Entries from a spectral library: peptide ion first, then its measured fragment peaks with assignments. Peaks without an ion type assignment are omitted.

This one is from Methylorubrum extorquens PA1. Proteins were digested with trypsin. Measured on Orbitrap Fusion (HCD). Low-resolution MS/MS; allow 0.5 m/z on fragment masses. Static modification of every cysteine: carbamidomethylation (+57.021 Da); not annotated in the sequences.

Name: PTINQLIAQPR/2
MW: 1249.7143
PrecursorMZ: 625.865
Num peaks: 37
171.10 439 a2
175.07 79 y1
181.12 601 b2-H2O
199.10 531 b2
255.10 75 y2-NH3
272.15 540 y2
294.17 345 b3-H2O
312.15 143 b3
400.26 223 y3
401.20 61 y3 iso1
409.17 106 b4-NH3
426.27 226 b4
471.32 974 y4
472.30 73 y4 iso1
536.29 103 b5-H2O
537.31 308 b5-NH3
554.30 131 b5
584.39 999 y5
585.36 124 y5 iso1
617.31 338 prec-H2O^2
639.42 69 a6
667.57 166 b6
697.52 912 y6
698.53 285 y6 iso1
780.53 47 b7
808.61 51 y7-NH3
825.55 527 y7
826.52 140 y7 iso1
851.47 48 b8
939.58 941 y8
940.68 289 y8 iso1
979.67 52 b9
1035.67 99 y9-NH3
1052.67 592 y9
1053.65 198 y9 iso1
1153.77 230 y10
1154.69 128 y10 iso1
Match confidence: 99%

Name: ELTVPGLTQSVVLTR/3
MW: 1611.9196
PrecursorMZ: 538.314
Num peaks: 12
157.15 299 y1-H2O
175.20 260 y1
215.16 336 a2
326.26 285 b3-H2O
389.37 253 y3
397.40 253 b8-H2O^2
488.40 999 y4
585.74 611 y11^2
587.48 466 y5
674.43 584 y6
802.55 413 y7
903.66 233 y8
Match confidence: 99%

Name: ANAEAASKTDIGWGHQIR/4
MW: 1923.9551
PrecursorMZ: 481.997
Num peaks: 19
159.09 534 W immonium
175.12 443 y1
186.13 640 b2
229.13 999 a3
257.08 477 b3
277.16 426 y4^2
305.78 319 y5^2
369.17 361 b4-NH3
427.21 780 y7^2
514.01 986 y14^3
553.41 310 y4
591.92 472 y10^2
610.41 880 y5
611.47 333 y5 iso1
656.16 459 y11^2
699.50 346 y12^2
770.63 608 y14^2
796.38 307 y6
853.48 617 y7
Match confidence: 99%

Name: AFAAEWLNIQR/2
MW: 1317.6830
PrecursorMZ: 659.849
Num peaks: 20
120.20 277 F immonium
175.16 196 y1
191.06 751 a2
201.03 159 b2-H2O
219.19 737 b2
303.23 328 y2
416.33 138 y3
530.30 397 y4
531.38 81 y4 iso1
643.35 520 y5
644.39 186 y5 iso1
651.11 113 prec-H2O^2
829.47 999 y6
830.59 192 y6 iso1
958.54 438 y7
959.64 85 y7 iso1
1029.61 487 y8
1030.72 95 y8 iso1
1100.58 312 y9
1101.62 164 y9 iso1
Match confidence: 99%